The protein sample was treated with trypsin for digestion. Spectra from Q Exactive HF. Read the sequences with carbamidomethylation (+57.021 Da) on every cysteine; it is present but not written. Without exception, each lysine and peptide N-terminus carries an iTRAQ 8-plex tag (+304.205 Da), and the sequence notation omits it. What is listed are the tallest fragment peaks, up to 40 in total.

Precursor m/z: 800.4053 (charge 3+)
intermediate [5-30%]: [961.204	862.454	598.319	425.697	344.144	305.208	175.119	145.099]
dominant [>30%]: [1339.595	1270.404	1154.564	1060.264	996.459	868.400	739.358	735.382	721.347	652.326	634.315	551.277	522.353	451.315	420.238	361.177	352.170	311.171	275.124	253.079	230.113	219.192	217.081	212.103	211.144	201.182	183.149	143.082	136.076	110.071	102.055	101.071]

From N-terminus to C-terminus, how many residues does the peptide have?
Its length is 18 residues.

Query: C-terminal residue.
Valine (V)

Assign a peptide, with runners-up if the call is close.
DMTSEQLDDVLLHHTEIV - secure

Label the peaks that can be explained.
{"101.071": "immonium Q", "102.055": "immonium E", "110.071": "immonium H", "344.144": "internal LDD", "420.238": "b1", "551.277": "b2", "598.319": "y5", "634.315": "b3-H2O", "652.326": "b3", "721.347": "b4-H2O", "735.382": "y6", "739.358": "b4", "868.400": "b5", "996.459": "b6", "1339.595": "b9"}

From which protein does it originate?
Na(+)/K(+)-exchanging ATPase (C7M84_013239, A0A423SWH3), residues 862 to 879; number of other genes with the same peptide: 2.

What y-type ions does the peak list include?
y5 and y6.

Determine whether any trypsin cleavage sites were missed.
No missed cleavages.